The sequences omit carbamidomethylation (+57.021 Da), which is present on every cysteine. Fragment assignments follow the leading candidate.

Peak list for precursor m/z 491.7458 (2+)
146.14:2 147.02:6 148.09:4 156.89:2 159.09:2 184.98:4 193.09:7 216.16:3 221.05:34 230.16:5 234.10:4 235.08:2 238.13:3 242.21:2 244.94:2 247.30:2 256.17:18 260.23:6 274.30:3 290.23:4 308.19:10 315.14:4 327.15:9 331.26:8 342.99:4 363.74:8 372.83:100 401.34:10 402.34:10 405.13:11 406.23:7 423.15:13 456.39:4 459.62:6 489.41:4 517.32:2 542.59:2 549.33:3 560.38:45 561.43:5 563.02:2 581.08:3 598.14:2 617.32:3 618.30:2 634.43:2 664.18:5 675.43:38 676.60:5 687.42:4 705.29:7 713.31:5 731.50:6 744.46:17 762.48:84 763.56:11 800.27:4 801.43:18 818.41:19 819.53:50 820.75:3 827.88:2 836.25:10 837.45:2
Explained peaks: 372.83 = y8-H2O^2+, 762.48 = y8, 819.53 = y9, 560.38 = y6, 675.43 = y7, 221.05 = b2, 818.41 = b9-H2O, 801.43 = y9-H2O, 744.46 = y8-H2O, 423.15 = b4, 763.56 = y8 M+1, 405.13 = b4-H2O, 401.34 = y9-H2O^2+, 308.19 = b3, 402.34 = y4, 331.26 = y3, 705.29 = b8-H2O, 193.09 = a2, 260.23 = y2, 147.02 = y1, 561.43 = y6 M+1, 676.60 = y7 M+1, 489.41 = y5, 290.23 = b3-H2O, 242.21 = y2-H2O
Call: YGSDASAAIK, 0.99
Formula: C42H67N11O16 | Theoretical neutral mass: 981.4767 Da | Precursor error: +0.3 ppm | Backbone bonds with an ion: 9 of 9 | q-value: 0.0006 | Protein match: Putative aminopeptidase YhfE (yhfE, O07603) | Precursor neutral mass: 981.477 Da | Order not fixed by the main ion series: none

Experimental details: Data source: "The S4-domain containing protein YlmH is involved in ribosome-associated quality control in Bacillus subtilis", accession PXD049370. organism=Bacillus subtilis subsp. subtilis str. 168. Sample details: strain: 168; material: cells; medium: LB; extract: anti-FLAG affinity pull-down, in-gel tryptic digest. enzyme=trypsin. Acquisition instrument: Q Exactive Plus. Fragments were measured at unit resolution, so match them within 0.5 m/z.